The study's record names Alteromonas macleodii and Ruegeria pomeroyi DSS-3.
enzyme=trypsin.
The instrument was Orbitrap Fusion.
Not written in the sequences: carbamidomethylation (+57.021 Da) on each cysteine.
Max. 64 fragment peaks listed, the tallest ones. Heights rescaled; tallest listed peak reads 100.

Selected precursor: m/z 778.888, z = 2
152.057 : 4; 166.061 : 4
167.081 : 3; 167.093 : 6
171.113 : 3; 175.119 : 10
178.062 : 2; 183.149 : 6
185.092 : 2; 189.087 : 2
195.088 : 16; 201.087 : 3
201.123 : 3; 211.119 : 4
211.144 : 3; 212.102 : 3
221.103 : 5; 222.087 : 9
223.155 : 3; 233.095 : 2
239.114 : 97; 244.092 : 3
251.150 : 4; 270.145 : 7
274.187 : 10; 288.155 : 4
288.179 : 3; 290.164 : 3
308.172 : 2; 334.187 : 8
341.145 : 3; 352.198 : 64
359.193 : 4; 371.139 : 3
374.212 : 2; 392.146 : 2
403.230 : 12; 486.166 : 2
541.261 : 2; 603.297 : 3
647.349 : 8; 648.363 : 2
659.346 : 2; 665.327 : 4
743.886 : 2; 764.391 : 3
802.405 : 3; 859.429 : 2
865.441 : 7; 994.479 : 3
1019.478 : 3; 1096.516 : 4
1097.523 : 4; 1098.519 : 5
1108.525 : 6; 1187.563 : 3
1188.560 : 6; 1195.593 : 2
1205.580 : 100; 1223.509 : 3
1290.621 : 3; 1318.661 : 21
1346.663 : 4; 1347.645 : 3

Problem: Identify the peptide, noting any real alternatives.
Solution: THLPNETVFDEVR (prob. 99%)

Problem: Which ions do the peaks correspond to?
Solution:
y(10) 1205.58
b(2) 239.11
b(3) 352.20
y(11) 1318.66
y(3) 403.23
y(2) 274.19
y(1) 175.12
b(3)-H2O 334.19
y(7) 865.44
y(9) 1108.53
y(10)-NH3 1188.56
int. LP-CO 183.15
b(2)-H2O 221.10
a(2) 211.12
int. HL 251.15
y(5) 665.33
int. PNE 341.15
y(10)++ 603.30
y(6) 764.39
y(10)-H2O 1187.56
y(8) 994.48
int. LP 211.14
int. PN 212.10
int. NE 244.09
int. HL-CO 223.16
int. TV 201.12
int. FDE 392.15
int. PNETV 541.26

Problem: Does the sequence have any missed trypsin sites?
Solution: There are none.

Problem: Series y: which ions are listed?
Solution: y1, y2, y3, y5, y6, y7, y8, y9, y10 and y11.

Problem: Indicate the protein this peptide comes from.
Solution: Glutamine-dependent NAD(+) synthetase (nadE, Q5LWB6, Ruegeria pomeroyi), residues 114 to 126.

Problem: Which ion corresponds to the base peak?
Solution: m/z: 1205.580 | Ion: y(10) | Description: the last 10 residues (PNETVFDEVR), charge 1+